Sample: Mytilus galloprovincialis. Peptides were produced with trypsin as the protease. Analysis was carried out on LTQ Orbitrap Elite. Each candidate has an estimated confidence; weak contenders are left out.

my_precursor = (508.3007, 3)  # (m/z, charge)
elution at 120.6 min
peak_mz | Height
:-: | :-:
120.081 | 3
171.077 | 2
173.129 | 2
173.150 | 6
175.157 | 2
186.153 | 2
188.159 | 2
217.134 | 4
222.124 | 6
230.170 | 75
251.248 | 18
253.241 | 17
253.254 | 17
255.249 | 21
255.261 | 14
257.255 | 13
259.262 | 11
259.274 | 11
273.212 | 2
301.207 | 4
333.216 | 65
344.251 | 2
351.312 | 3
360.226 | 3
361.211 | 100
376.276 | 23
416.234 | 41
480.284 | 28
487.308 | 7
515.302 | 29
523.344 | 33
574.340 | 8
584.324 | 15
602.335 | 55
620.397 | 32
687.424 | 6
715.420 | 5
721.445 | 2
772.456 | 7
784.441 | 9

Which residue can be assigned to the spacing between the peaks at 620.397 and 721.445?
The step is 101.048; threonine (T) has residue mass 101.048 and matches it.

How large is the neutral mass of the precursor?
1521.880 Da, the result of (m/z minus 1.00728) times 3.

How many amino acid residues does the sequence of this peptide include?
Number of residues: 10.

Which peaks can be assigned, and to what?
F immonium 120.081
intact tag 230.170
a1 273.212
b1 301.207
y1 376.276
b2 416.234
a3 487.308
b3 515.302
y2 523.344
a4 574.340
b4-H2O 584.324
b4 602.335
y3 620.397
a5 687.424
b5 715.420
y4 721.445
b6-H2O 784.441

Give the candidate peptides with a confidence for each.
{"[+229.1629]-ADVSISTPFK[+229.1629]": 0.99}

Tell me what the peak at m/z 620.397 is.
Peak at m/z 620.397, assigned y3: the last 3 residues (PFK), charge 1+.

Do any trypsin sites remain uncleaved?
There are none.

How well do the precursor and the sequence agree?
Calc. m/z 508.3009, error -0.4 ppm.

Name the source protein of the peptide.
Vitellinogen open beta-sheet domain-containing protein (MGAL_10B011716, A0A8B6HL13), residues 1537 to 1546 (other genes whose proteins hold it: 1).